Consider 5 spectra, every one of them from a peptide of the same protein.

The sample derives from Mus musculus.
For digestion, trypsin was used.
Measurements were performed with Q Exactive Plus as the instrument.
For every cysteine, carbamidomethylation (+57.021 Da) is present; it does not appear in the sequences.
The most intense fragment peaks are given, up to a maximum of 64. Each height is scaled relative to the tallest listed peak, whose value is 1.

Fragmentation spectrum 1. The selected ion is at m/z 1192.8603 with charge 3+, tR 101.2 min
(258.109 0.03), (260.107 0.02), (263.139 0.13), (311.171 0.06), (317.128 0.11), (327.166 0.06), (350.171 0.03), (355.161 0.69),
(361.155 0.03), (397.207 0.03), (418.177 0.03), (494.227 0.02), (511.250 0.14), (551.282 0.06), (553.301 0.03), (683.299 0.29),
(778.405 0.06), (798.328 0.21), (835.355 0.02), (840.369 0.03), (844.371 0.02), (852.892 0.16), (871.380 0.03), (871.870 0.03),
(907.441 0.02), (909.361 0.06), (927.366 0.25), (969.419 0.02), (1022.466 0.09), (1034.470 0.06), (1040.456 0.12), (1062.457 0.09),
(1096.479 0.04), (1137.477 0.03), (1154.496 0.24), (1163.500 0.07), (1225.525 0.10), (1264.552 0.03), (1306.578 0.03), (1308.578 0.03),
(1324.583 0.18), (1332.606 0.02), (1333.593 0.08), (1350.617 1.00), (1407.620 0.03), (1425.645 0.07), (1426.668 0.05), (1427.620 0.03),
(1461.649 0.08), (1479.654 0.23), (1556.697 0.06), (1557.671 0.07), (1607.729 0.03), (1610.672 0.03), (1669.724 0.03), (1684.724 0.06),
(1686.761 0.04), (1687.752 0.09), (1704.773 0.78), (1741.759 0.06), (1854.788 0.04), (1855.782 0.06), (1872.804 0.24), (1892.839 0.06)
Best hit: YVSSDGTEKEEVTMQGMPQEPVNIEDGDNYSK
Reliability: 0.99
Explained peaks:
int QE 258.109
int MQ 260.107
b2 263.139
int PVN 311.171
int MQG 317.128
b3 350.171
int PQE 355.161
int TMQ 361.155
y3 397.207
int TMQG 418.177
y4-NH3 494.227
y4 511.250
int PQEPV 551.282
int PVNIE 553.301
y6 683.299
y7 798.328
y15-NH3++ 844.371
y15++ 852.892
b16++ 871.380
y8-H2O 909.361
y8 927.366
y9 1040.456
b10 1096.479
y10-NH3 1137.477
y10 1154.496
b11 1225.525
b12-H2O 1306.578
b12 1324.583
y12-H2O 1332.606
y12-NH3 1333.593
y12 1350.617
b13-H2O 1407.620
b13 1425.645
y13-H2O 1461.649
y13 1479.654
b14 1556.697
y14 1607.729
b15 1684.724
y15-H2O 1686.761
y15-NH3 1687.752
y15 1704.773
b16 1741.759
b17-H2O 1854.788
b17-NH3 1855.782
b17 1872.804
y17 1892.839

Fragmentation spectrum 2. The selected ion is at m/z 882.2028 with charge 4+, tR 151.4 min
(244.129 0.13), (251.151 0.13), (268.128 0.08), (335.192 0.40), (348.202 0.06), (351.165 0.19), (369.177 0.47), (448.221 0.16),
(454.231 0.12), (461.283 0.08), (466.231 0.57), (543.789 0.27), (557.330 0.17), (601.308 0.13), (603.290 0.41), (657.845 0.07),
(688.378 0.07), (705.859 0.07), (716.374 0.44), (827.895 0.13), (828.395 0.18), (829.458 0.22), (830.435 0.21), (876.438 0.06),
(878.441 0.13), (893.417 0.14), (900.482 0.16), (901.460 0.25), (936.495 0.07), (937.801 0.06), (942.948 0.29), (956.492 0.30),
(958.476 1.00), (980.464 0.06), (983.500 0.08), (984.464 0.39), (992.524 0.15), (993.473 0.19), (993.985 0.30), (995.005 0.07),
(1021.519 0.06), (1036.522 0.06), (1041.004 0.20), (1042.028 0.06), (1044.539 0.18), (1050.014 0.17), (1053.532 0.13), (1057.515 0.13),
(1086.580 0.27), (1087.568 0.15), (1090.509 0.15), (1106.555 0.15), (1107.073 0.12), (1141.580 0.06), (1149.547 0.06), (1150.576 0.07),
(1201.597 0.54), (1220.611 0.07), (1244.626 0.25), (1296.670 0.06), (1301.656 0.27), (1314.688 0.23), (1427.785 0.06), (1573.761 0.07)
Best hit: [Gln->pyro-Glu]-QGVTPLHLASQEGHTDMVTLLLDKGANIHMSTK
Reliability: 0.99
Explained peaks:
int DK 244.129
int LH 251.151
b3 268.128
y3 335.192
int PLH 348.202
b4-H2O 351.165
b4 369.177
b5-H2O 448.221
int PLHL 461.283
b5 466.231
y10++ 543.789
y11++ 601.308
y5 603.290
y12++ 657.845
a7 688.378
b7 716.374
b16++ 827.895
b16++ isotope 828.395
b8 829.458
b17++ 893.417
b9 900.482
y8 901.460
y17++ 936.495
b18++ 942.948
y9 958.476
b19-H2O++ 984.464
b19++ 993.473
b20-H2O++ 1041.004
y19++ 1044.539
b20++ 1050.014
y10 1086.580
b21++ 1106.555
y21++ 1141.580
y11 1201.597
b23++ 1220.611
b12 1244.626
y12-H2O 1296.670
b13 1301.656
y12 1314.688
y13 1427.785

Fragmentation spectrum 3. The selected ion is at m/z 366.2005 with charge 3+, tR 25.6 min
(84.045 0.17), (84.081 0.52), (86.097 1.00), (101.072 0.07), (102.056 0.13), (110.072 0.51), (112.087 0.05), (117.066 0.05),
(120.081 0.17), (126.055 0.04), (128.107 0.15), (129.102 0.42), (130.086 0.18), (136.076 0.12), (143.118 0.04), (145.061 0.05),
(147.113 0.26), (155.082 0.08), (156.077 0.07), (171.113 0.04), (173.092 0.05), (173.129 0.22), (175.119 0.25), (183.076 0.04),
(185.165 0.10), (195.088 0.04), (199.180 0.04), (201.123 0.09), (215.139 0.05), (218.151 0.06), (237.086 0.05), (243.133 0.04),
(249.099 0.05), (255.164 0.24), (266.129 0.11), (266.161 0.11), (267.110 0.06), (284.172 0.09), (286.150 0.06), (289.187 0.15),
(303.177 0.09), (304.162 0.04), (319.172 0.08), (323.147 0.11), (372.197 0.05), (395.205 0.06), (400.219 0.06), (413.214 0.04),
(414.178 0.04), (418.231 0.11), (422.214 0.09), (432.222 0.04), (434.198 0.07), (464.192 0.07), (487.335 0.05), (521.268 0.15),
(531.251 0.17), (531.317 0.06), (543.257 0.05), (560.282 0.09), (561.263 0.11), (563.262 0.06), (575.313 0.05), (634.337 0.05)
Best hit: HKTGLFEHK
Reliability: 0.95
Explained peaks:
Imm-E-H2O 84.045
Imm-K-NH3 84.081
Imm-L/I 86.097
Imm-E 102.056
Imm-H 110.072
Imm-F 120.081
y1-H2O 129.102
y1-NH3 130.086
y1 147.113
b2 266.161
y2 284.172
y3-H2O 395.205
y3 413.214
int FEH 414.178
y4-NH3 543.257
y4 560.282

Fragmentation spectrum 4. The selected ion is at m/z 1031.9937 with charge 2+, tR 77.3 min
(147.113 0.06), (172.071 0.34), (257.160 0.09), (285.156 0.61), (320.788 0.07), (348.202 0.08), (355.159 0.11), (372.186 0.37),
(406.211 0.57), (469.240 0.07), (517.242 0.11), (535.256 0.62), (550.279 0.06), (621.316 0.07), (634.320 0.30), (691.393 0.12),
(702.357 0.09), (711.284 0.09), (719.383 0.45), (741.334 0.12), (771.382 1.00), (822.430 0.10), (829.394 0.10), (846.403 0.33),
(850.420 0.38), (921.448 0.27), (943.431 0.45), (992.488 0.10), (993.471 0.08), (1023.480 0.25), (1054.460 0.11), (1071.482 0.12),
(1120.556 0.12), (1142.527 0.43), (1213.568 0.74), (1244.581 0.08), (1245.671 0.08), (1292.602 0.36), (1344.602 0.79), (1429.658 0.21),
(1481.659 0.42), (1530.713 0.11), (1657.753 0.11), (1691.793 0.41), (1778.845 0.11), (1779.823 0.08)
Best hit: NGLSPLHMAAQGDHVECVK
Reliability: 0.99
Explained peaks:
y1 147.113
b2 172.071
a3 257.160
b3 285.156
int PLH 348.202
b4-NH3 355.159
b4 372.186
y3 406.211
b5 469.240
y4-H2O 517.242
y4 535.256
int PLHMA 550.279
int PLHMAA 621.316
y5 634.320
b7-NH3 702.357
b7 719.383
y13++ 741.334
y6 771.382
a8 822.430
b16++ 829.394
y15++ 846.403
b8 850.420
b9 921.448
y8 943.431
b10 992.488
p-NH3++ 1023.480
y9-NH3 1054.460
y9 1071.482
b11 1120.556
y10 1142.527
y11 1213.568
b13 1292.602
y12 1344.602
b14 1429.658
y13 1481.659
b16 1657.753
y15 1691.793
y16 1778.845

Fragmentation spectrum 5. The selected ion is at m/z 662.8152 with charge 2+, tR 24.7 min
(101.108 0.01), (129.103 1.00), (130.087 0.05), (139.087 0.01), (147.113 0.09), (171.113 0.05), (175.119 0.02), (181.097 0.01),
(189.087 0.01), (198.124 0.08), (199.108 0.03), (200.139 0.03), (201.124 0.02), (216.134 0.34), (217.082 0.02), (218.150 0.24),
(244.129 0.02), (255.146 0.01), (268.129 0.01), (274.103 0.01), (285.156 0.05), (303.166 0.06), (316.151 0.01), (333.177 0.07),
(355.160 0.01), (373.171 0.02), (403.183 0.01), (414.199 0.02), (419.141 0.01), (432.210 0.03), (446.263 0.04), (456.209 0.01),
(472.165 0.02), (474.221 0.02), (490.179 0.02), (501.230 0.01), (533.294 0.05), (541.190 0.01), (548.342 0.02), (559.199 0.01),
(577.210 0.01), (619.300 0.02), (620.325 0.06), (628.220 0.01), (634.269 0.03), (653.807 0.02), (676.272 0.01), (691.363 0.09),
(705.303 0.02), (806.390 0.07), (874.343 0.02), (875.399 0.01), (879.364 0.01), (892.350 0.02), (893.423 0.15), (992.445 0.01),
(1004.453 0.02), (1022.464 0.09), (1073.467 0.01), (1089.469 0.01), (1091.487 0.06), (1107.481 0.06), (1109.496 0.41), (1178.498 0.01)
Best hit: SKSESDASSLDAK
Reliability: 0.99
Explained peaks:
Imm-K 101.108
y1-H2O 129.103
y1-NH3 130.087
y1 147.113
int SE-CO 189.087
b2-H2O 198.124
b2-NH3 199.108
y2-H2O 200.139
y2-NH3 201.124
b2 216.134
int SE 217.082
y2 218.150
int SDA 274.103
b3-H2O 285.156
b3 303.166
y3-NH3 316.151
y3 333.177
int SSLD 403.183
b4-H2O 414.199
int SESD 419.141
b4 432.210
y4 446.263
b5-H2O 501.230
y5 533.294
y12++ 619.300
y6 620.325
b6 634.269
p-H2O++ 653.807
y7 691.363
b7 705.303
y8 806.390
b9 879.364
y9 893.423
y10-H2O 1004.453
y10 1022.464
b11-H2O 1089.469
y11-H2O 1091.487
b11 1107.481
y11 1109.496

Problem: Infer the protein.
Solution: Ankyrin-2 (Ank2, Q8C8R3).